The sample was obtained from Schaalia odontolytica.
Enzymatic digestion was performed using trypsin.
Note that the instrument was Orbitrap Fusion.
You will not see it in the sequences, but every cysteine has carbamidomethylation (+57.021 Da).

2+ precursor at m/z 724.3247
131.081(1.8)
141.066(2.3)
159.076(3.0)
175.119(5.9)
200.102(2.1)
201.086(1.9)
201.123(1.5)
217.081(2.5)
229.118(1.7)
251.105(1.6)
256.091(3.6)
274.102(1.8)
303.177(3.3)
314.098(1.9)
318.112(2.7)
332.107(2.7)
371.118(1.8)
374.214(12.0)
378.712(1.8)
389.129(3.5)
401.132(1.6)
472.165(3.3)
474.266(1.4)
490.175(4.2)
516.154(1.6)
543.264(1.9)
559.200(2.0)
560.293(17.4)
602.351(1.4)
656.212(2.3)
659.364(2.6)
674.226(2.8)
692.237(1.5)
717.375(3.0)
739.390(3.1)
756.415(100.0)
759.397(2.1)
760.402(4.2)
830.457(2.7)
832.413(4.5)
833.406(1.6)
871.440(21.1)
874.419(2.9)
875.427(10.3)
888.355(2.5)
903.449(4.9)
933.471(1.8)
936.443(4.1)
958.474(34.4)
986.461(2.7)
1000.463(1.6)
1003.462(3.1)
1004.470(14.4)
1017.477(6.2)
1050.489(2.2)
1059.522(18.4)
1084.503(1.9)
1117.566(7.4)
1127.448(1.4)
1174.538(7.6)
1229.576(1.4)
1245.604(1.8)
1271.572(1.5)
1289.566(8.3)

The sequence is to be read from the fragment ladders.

The neutral mass of the precursor (m/z 724.3247, 2+) is 1446.635 Da.

The y series is read from the C-terminus and starts from water plus a proton (19.018):
y1 175.119: +156.101 = R
y2 303.177: +128.058 = Q
y3 374.214: +71.037 = A
y4 560.293: +186.079 = W
y5 659.364: +99.071 = V
y6 756.415: +97.051 = P
y7 871.440: +115.025 = D
y8 958.474: +87.034 = S
y9 1059.522: +101.048 = T
y10 1174.538: +115.016 = D
y11 1289.566: +115.028 = D
Going from the last y ion to the whole peptide (MH+): 158.08 = tentatively A + S, or G + T, order unknown

With a proton (1.007) as the starting point, the b ladder from the N-terminus reads:
b2 159.076: +158.069 = tentatively A + S, or G + T, order unknown
b3 274.102: +115.026 = D
b4 389.129: +115.027 = D
b5 490.175: +101.046 = T
b7 692.237: +202.062 = tentatively A + M, or D + S, order unknown
b9 888.355: +196.118 = tentatively P + V, order unknown

Putting the steps together: <158.069>DDTSDPVWAQR. This is not a full sequence.

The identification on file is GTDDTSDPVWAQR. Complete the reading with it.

GT weighs 158.069, for the gap of 158.069.
Whole peptide: calculated 1446.638 Da, measured 1446.635.

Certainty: confident
Fragment matches:
- a2, 131.081
- b2-H2O, 141.066
- b2, 159.076
- y1, 175.119
- internal-AQ, 200.102
- internal-TD, 217.081
- b3-H2O, 256.091
- b3, 274.102
- y2, 303.177
- internal-TDD-H2O, 314.098
- internal-TDD, 332.107
- b4-H2O, 371.118
- y3, 374.214
- y6 2+, 378.712
- b4, 389.129
- b5-H2O, 472.165
- b5, 490.175
- y4-NH3, 543.264
- b6-H2O, 559.200
- y4, 560.293
- y5, 659.364
- b7-H2O, 674.226
- b7, 692.237
- y6-NH3, 739.390
- y6, 756.415
- y7, 871.440
- b9, 888.355
- y8, 958.474
- y9, 1059.522
- y10, 1174.538
- y11-H2O, 1271.572
- y11, 1289.566